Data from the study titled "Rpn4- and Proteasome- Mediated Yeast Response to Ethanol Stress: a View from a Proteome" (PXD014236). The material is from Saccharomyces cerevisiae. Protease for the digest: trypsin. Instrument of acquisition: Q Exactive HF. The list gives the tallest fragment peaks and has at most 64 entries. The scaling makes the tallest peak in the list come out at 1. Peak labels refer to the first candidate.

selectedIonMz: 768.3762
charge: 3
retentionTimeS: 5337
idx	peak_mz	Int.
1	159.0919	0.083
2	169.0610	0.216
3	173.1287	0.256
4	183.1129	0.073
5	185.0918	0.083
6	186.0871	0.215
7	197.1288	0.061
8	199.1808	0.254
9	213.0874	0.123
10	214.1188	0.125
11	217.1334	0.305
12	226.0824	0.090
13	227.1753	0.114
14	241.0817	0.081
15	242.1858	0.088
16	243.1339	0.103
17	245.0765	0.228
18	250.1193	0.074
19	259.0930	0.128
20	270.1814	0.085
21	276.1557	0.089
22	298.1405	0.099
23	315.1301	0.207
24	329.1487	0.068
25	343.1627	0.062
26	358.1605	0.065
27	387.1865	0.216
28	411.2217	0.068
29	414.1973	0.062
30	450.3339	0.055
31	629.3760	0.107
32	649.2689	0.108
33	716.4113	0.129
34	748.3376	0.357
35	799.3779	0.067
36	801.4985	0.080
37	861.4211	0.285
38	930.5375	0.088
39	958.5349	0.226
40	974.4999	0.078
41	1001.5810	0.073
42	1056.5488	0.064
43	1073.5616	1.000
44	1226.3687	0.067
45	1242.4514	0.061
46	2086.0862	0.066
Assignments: y2 at 276.1557; y5 at 649.2689; y6 at 748.3376; y7 at 861.4211; y8 at 974.4999; b2 at 186.0871; b3 at 315.1301; y3-H2O at 387.1865; b2-NH3 at 169.0610
ID: GQEIVESLNETELLVDEEEK [0.90]
Mods: none
Mass error: +0.2 ppm
Bonds covered: 7 of 19
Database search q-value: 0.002
From protein: Nucleosome assembly protein (NAP1, P25293)
Position in protein: 153-172
Neutral mass: 2302.107 Da
Stretches of unproven order: G1-Q2, I4-E12, D16-E18, E19-K20